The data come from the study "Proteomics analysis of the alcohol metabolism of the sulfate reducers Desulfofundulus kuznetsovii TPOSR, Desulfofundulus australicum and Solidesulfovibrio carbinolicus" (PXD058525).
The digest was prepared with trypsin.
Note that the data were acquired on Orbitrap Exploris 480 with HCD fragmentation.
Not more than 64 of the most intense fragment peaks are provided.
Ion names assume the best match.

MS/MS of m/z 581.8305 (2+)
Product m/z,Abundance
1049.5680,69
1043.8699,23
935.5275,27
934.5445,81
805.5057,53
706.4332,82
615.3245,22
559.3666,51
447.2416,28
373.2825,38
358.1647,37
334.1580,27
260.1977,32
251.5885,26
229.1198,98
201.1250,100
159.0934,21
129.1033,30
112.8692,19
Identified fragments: y2+ +IK = 260.1977, y3+ +L = 373.2825, y4+ +W = 559.3666, y5+ +F = 706.4332, y6+ +V = 805.5057, y7+ +E = 934.5445, y8+ +D = 1049.5680, b2+ +LD = 229.1198, b3+ +E = 358.1647, y1-H2O+ = 129.1033, a2+ = 201.1250, int(FW) = 334.1580, int(FWL) = 447.2416, imm. W = 159.0934
Suggested sequence: LDEVFWLIK, probability 0.99
Modified residues: none
Formula: C58H87N11O14
Matched intensity: 86%
Cleavages seen: 7 of 8
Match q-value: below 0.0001
Order not fixed by the main ion series: I8-K9